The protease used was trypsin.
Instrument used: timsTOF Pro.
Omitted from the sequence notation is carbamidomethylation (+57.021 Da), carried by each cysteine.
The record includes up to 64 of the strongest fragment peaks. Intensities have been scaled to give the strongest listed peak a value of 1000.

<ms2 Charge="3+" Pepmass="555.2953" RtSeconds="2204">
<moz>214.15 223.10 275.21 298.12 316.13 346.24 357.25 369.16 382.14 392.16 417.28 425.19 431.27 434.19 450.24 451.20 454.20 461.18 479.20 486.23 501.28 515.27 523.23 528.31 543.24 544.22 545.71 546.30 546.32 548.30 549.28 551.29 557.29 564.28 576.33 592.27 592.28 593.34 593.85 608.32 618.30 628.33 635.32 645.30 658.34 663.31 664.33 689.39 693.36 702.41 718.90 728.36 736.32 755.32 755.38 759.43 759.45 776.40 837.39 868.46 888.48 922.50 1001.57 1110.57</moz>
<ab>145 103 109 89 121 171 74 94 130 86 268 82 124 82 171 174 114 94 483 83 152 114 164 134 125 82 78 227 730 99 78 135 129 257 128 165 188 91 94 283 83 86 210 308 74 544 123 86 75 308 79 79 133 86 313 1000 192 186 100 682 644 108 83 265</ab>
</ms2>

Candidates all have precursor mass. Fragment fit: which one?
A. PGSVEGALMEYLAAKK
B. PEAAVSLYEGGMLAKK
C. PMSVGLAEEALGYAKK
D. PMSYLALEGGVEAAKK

D; PMSYLALEGGVEAAKK.

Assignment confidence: 0.99
Assigned peaks: y(2)+ 275.21, y(3)+ 346.24, y(4)+ 417.28, y(5)+ 546.32, y(7)+ 702.41, y(8)+ 759.43, y(9)+ 888.48, y(10)+ 1001.57, y(10)++ 501.28, y(12)++ 593.34, b(3)+ 316.13, b(4)+ 479.20, b(5)+ 592.28, b(6)+ 663.31, b(7)+ 776.40, y(5)-H2O+ 528.31, b(3)-H2O+ 298.12, b(4)-H2O+ 461.18, b(6)-H2O+ 645.30, a(4)+ 451.20, a(6)+ 635.32, precursor-H2O+++ 549.28, internal MSY 382.14